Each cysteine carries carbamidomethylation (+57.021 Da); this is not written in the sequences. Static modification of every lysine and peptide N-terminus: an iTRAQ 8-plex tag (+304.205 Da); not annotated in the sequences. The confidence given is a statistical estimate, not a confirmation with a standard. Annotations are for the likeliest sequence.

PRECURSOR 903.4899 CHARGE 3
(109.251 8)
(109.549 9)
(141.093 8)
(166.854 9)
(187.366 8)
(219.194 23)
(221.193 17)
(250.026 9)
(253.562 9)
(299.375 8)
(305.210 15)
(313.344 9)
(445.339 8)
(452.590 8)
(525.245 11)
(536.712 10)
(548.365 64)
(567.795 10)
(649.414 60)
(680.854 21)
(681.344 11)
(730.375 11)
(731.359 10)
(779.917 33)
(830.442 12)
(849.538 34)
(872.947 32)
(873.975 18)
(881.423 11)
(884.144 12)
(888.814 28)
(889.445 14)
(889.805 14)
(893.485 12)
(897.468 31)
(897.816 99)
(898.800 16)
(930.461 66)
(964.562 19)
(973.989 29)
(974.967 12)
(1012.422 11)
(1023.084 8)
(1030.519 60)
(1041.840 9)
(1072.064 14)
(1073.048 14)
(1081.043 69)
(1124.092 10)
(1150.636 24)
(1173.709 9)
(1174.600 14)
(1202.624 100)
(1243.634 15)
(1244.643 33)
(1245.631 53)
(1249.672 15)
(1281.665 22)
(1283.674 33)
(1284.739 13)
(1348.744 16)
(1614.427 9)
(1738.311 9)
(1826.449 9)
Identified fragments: 548.365 [y2 +PK] | 649.414 [y3 +T] | 849.538 [y5 +SI] | 964.562 [y6 +D] | 1150.636 [y8 +GE] | 1249.672 [y9 +V] | 1348.744 [y10 +V] | 567.795 [b8 2+] | 680.854 [b10 2+ +PE] | 730.375 [b11 2+ +V] | 779.917 [b12 2+ +V] | 872.947 [b14 2+ +GE] | 930.461 [b15 2+ +D] | 973.989 [b16 2+ +S] | 1030.519 [b17 2+ +I] | 1081.043 [b18 2+ +T] | 897.468 [p-H2O 3+] | 897.816 [p-NH3 3+] | 305.210 [tag ion]
Peptide: GTGLANRCPEVVGEDSITPK
ID confidence: 90%
PTMs: only the fixed ones
Molecular formula: C101[13C]14H194N32[15N]2O38S
Error: +2.0 ppm

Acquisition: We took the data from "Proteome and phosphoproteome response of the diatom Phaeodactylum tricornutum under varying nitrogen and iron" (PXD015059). The sample is from Phaeodactylum tricornutum. Conditions of this sample: material: cells. Protein cleavage by trypsin. Run on LTQ Orbitrap Velos.